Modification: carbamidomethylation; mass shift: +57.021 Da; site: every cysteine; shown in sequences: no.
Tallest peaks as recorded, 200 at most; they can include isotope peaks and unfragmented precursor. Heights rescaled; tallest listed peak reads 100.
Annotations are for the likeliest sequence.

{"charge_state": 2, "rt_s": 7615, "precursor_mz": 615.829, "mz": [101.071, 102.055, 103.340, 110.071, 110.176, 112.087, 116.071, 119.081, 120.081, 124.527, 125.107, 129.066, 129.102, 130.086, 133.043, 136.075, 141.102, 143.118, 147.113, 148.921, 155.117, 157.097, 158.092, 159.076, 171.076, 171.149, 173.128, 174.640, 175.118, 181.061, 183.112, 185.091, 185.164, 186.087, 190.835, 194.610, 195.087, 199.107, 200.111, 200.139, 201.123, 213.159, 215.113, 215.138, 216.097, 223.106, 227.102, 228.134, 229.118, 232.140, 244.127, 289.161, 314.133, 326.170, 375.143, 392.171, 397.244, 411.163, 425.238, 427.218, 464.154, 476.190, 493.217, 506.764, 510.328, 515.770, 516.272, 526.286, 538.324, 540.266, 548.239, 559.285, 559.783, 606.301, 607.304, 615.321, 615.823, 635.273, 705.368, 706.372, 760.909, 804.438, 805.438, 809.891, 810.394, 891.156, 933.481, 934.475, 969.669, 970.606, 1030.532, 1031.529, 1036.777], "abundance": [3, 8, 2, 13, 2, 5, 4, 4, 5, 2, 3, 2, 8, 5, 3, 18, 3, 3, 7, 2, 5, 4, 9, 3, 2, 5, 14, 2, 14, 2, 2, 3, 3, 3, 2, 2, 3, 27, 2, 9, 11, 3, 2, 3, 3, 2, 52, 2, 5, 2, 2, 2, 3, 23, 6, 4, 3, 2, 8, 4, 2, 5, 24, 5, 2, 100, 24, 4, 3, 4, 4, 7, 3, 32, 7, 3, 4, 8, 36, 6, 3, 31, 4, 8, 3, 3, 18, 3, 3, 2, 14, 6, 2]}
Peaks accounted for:
y1: 175.118
y2: 232.140
y3: 392.171
y4: 493.217
y5: 606.301
y6: 705.368
y7: 804.438
y8: 933.481
y9: 1030.532
y9^2: 515.770
y10^2: 559.285
b2: 201.123
b4: 427.218
b5: 526.286
y1-NH3: 158.092
y2-NH3: 215.113
y3-NH3: 375.143
y4-NH3: 476.190
y9-H2O^2: 506.764
b2-H2O: 183.112
a2: 173.128
parent^2: 615.823
int SP-CO: 157.097
int SP: 185.091
int VL-CO: 185.164
int PE-CO: 199.107
int VL: 213.159
int LT: 215.138
int PE: 227.102
int EV: 229.118
int SPE: 314.133
int PEV: 326.170
int PEVV: 425.238
int PEVVL: 538.324
immonium E: 102.055
immonium R-NH3: 112.087
immonium C(cam): 133.043
int PE-CO 13C: 200.111
y9^2 13C: 516.272
y10^2 13C: 559.783
y5 13C: 607.304
y6 13C: 706.372
y7 13C: 805.438
y9 13C: 1031.529
Proposed peptide: LSPEVVLTCGR
Assignment confidence: high, 99%
Alternative assignments: none found
Elemental formula: C52H91N15O17S | Calculated mass: 1229.6438 Da | Cleavages seen: 10 of 10 | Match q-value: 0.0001 | From protein: Bm3368, isoform a (Bm3368, A0A0J9XWM0) | Species: Brugia malayi | Precursor neutral mass: 1229.643 Da | Order not fixed by the main ion series: none

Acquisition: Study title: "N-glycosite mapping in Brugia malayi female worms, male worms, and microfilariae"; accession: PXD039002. Sample origin: Brugia malayi. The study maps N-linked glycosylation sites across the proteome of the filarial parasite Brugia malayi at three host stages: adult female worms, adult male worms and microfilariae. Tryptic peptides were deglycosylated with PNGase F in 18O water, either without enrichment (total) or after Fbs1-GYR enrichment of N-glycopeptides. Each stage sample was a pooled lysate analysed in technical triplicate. Sample details: material: whole worms; time: adult male; treatment: PNGase F deglycosylation in 18O water; extract: total tryptic peptides (no enrichment). Cleaved with trypsin. The spectra were recorded on Q Exactive.